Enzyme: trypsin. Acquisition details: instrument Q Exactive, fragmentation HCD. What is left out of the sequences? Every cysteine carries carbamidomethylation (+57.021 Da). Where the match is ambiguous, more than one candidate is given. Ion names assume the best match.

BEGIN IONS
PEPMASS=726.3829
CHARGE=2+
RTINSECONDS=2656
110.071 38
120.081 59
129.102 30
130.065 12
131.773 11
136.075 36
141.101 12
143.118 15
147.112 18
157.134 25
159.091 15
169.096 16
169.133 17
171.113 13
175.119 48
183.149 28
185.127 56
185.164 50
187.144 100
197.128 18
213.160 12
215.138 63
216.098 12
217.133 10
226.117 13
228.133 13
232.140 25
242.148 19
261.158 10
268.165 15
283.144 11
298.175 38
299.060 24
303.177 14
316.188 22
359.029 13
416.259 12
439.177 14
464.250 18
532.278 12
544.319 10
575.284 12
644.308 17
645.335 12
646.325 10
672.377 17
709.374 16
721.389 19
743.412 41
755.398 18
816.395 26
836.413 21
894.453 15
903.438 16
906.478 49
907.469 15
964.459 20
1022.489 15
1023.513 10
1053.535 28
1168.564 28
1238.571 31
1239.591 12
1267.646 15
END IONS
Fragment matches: {"120.081": "Imm-F", "136.075": "Imm-Y", "157.134": "a2", "175.119": "y1", "185.127": "b2", "242.148": "int(IGA)", "303.177": "y3", "416.259": "y4", "544.319": "y5", "672.377": "y6", "743.412": "y7", "906.478": "y8", "1053.535": "y9", "1168.564": "y10", "1267.646": "y11"}
Call: IAVDFYAQQIGAR, high, 99%
Modified residues: none
Calculated monoisotopic mass: 1450.7569 Da
Error: -3.9 ppm
Cleavages seen: 10 of 12